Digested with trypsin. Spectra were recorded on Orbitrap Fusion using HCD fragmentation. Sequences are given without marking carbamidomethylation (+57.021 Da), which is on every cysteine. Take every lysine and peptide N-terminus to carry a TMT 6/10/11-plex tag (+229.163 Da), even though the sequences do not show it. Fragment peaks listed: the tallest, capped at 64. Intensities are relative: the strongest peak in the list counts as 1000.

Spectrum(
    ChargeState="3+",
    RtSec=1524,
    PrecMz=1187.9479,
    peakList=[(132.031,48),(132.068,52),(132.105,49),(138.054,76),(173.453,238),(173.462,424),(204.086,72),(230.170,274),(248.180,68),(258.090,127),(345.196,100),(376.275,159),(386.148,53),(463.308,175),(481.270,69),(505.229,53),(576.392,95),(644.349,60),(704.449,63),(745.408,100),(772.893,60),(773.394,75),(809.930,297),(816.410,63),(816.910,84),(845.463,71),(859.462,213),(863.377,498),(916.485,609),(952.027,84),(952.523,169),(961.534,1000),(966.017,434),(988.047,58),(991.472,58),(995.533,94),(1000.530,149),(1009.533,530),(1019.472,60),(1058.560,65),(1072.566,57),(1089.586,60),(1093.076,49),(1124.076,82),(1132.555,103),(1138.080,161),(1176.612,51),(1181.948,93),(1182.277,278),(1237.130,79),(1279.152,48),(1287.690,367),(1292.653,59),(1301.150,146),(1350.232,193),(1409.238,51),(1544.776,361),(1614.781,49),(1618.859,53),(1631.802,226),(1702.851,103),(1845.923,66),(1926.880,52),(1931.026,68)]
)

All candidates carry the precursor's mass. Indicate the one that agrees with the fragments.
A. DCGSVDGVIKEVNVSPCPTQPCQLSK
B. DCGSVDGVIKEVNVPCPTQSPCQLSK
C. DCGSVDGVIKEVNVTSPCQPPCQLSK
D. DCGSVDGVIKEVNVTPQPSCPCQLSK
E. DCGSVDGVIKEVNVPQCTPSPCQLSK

DCGSVDGVIKEVNVSPCPTQPCQLSK, option A. b and y ions with a match: 30 for A, 23 for B, 22 for C, 22 for D and 22 for E.

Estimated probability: 99%
Marked peaks:
tag ion: 230.170
internal PC: 258.090
b1+: 345.196
y1+: 376.275
internal QPC: 386.148
y2+: 463.308
y6++: 481.270
b2+: 505.229
y3+: 576.392
y9++: 644.349
y4+: 704.449
b10++: 745.408
y11++: 772.893
y11++ isotope: 773.394
b11++: 809.930
y12++: 816.410
y12++ isotope: 816.910
b12++: 859.462
b6+: 863.377
b13++: 916.485
y6+: 961.534
b14++: 966.017
a8+: 991.472
b15-H2O++: 1000.530
b15++: 1009.533
b8+: 1019.472
y7-NH3+: 1072.566
y7+: 1089.586
b9+: 1132.555
b17++: 1138.080
precursor-H2O+++: 1181.948
precursor-NH3+++: 1182.277
b19++: 1237.130
y9+: 1287.690
b20-NH3++: 1292.653
b20++: 1301.150
y20++: 1350.232
y11+: 1544.776
y12-NH3+: 1614.781
b11+: 1618.859
y12+: 1631.802
b14+: 1931.026